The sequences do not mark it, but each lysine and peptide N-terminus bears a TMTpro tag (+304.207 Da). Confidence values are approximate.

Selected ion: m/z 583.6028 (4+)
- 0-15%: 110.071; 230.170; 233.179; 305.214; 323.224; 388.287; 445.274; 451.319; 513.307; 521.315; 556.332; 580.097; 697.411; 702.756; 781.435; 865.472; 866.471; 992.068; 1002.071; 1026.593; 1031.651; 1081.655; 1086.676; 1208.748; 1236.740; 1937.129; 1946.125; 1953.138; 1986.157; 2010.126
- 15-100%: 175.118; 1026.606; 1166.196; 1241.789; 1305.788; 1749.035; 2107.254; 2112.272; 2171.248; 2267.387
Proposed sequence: SKSDPIM[Oxidation]LLKDR
Confidence: probable, 90%
Alternatives: none
Modifications: oxidation on M7 | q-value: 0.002 | Protein match: Pyruvate dehydrogenase E1 component subunit alpha, somatic form, mitochondrial (Pdha1, P35486) | Residues whose order the peaks leave open: S1-D4, M7-D11
Ion assignments: 175.118 is y1, 305.214 is cleaved tag, 1026.606 is b4, 1031.651 is y6-CH4SO, 1166.196 is p^2, 1208.748 is y7, 1236.740 is b6, 1241.789 is y8-CH4SO, 1305.788 is y8

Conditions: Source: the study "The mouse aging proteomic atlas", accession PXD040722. Organism: Mus musculus. Protein digestion was performed with trypsin. Which instrument? Orbitrap Fusion Lumos.